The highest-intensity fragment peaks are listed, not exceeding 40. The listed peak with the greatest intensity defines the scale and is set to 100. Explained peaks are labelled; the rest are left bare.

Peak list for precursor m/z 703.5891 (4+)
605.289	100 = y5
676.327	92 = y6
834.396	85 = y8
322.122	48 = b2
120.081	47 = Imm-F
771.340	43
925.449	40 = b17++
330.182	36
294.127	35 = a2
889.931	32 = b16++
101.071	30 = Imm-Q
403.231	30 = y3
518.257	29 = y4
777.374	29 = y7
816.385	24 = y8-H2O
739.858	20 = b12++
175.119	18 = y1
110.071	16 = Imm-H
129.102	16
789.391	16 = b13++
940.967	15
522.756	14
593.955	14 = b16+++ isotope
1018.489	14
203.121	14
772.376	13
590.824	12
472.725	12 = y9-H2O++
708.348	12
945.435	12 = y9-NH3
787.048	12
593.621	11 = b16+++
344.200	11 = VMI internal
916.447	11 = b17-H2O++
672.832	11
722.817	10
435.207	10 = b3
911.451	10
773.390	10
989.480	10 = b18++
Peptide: FC(pam)LPNSHVMIHQVSGGAQGTASDVER
Confidence: 0.75
Precursor neutral mass: 2810.327 Da

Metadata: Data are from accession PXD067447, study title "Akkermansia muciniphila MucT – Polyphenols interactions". Source species: Akkermansia muciniphila ATCC BAA-835. Sample conditions: strain: MucT (ATCC BAA-835); material: cells; medium: basal medium; treatment: vehicle control; time: 12 h. The protein sample was treated with trypsin for digestion. Spectra were acquired by HCD fragmentation; the instrument was Orbitrap Exploris 480.